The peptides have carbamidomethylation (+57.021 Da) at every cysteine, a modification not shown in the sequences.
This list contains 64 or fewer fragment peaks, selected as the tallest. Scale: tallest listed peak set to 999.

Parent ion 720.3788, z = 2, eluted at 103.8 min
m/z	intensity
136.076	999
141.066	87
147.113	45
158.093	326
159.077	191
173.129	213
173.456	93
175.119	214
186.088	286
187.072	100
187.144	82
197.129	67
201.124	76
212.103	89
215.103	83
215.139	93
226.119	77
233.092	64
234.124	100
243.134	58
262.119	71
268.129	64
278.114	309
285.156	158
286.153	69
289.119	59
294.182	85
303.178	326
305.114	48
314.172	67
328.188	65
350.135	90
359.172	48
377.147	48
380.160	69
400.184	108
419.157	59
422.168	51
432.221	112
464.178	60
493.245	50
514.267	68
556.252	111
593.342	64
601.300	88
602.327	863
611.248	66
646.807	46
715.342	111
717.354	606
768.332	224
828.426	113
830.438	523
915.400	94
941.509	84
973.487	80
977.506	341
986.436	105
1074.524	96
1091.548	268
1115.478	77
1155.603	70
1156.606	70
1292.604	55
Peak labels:
| m/z | ion |
|---|---|
| 136.076 | imm(Y) |
| 147.113 | y1 |
| 158.093 | a2 |
| 186.088 | b2 |
| 268.129 | b3-NH3 |
| 285.156 | b3 |
| 294.182 | y2 |
| 314.172 | internal VDV |
| 328.188 | internal DVI |
| 400.184 | b4 |
| 422.168 | internal NSGY |
| 514.267 | y4 |
| 601.300 | y5 |
| 715.342 | y6 |
| 828.426 | y7 |
| 941.509 | y8 |
| 1155.603 | y10 |
| 1156.606 | y10 isotope |
Assignment: NAVDVIINSGYFK, confident
PTMs: none
Formula: C66H102N16O20
Calculated mass: 1438.7456 Da
Share of listed intensity explained: 30%
From protein: Citrate lyase alpha chain (citF, D5RB15)
Residues: 263-275
Observed mass: 1438.743 Da
Order not fixed by the main ion series: N1-A2, G10-Y11
Likely co-fragmented peptide: DAYNFLDGLEQR/2 at m/z 720.84, with y1 175.119, b2 187.072, y2 303.178, b3 350.135, y3 432.221, b4 464.178, y5 602.327, b5 611.248, y6 717.354, y7 830.438, y8 977.506, y9 1091.548

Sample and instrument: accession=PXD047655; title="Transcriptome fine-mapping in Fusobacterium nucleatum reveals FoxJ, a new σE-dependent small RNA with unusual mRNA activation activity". In terms of species, the sample is from Fusobacterium nucleatum subsp. nucleatum ATCC 23726. The digesting enzyme was trypsin. The fragmentation method was HCD, and the measurements were made on Orbitrap Fusion.